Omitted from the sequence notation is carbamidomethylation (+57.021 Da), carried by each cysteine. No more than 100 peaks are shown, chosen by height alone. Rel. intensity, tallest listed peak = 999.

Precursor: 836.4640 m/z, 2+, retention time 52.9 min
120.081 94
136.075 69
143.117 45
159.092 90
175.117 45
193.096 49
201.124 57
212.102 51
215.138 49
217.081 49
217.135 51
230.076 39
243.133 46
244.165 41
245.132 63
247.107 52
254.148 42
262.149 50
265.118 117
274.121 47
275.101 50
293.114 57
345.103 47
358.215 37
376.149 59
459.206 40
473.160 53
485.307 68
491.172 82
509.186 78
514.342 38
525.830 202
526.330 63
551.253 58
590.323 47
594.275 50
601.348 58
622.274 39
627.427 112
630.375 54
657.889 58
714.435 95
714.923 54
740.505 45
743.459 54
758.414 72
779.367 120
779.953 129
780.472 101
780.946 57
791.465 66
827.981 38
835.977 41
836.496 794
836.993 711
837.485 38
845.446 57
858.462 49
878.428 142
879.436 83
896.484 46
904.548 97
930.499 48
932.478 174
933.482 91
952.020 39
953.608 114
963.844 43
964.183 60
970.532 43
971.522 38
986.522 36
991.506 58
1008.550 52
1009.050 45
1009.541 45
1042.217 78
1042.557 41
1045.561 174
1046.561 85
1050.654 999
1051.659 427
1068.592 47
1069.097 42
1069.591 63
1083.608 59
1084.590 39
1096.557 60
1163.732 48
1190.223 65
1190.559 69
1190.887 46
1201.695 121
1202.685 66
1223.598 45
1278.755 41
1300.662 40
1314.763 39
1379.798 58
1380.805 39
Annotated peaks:
630.375,y5
743.459,y6 +L
953.608,y8 +PL
1050.654,y9 +P
525.830,y9^2+
1163.732,y10 +L
1278.755,y11 +D
1379.798,y12 +T
293.114,b2 +EY
509.186,b4 +TD
622.274,b5 +L
1042.557,b9
275.101,b2-H2O
376.149,b3-H2O
491.172,b4-H2O
265.118,a2
594.275,a5
136.075,imm(Y)
526.330,y9^2+ iso1
1051.659,y9 iso1
1380.805,y12 iso1
Proposed sequence: EYTDLPPLLLEQIK
Confidence: secure
PTMs: none | Formula: C78H126N16O24 | Precursor mass error: +0.2 ppm | Share of listed intensity explained: 30% | Bonds covered: 7 of 13

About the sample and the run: Proteins were digested with trypsin. Note that the data were acquired on LTQ Orbitrap Elite with HCD fragmentation.